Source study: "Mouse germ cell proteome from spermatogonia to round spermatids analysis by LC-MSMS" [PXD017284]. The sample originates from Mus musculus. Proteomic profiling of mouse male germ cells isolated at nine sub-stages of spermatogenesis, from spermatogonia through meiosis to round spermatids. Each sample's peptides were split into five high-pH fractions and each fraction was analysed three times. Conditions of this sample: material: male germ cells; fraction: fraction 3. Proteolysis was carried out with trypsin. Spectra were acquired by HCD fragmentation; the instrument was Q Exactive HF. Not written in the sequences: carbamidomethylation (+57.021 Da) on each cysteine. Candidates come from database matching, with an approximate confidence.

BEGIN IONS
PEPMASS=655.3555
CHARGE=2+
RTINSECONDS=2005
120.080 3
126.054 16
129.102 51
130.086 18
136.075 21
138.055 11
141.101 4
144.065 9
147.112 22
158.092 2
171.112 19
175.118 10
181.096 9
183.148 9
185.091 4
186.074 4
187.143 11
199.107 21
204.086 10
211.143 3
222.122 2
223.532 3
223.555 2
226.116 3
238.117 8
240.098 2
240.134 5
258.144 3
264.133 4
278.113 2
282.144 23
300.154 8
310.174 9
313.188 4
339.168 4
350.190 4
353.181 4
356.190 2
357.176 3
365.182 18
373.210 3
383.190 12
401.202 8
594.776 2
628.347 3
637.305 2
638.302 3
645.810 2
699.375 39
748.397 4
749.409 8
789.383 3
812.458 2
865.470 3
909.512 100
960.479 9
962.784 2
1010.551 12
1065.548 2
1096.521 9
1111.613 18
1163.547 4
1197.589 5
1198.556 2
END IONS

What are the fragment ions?
175.118 is y1+ +R, 699.375 is y6+, 350.190 is y6++, 812.458 is y7+ +L, 909.512 is y8+ +P, 1010.551 is y9+ +T, 1111.613 is y10+ +T, 199.107 is b2+ +TP, 300.154 is b3+ +T, 401.202 is b4+ +T, 158.092 is y1-NH3+, 356.190 is y3-NH3+, 181.096 is b2-H2O+, 282.144 is b3-H2O+, 383.190 is b4-H2O+, 171.112 is a2+, 373.210 is a4+, 183.148 is internal-PL-CO, 211.143 is internal-PL, 226.116 is internal-PQ

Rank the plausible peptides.
TPTTPLPQTPTR 99%

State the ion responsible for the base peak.
You are looking at y8+ at m/z 909.512, which corresponds to the last 8 residues (PLPQTPTR), charge 1+.

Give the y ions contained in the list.
y1, y6, y7, y8, y9 and y10.

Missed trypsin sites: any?
No missed sites.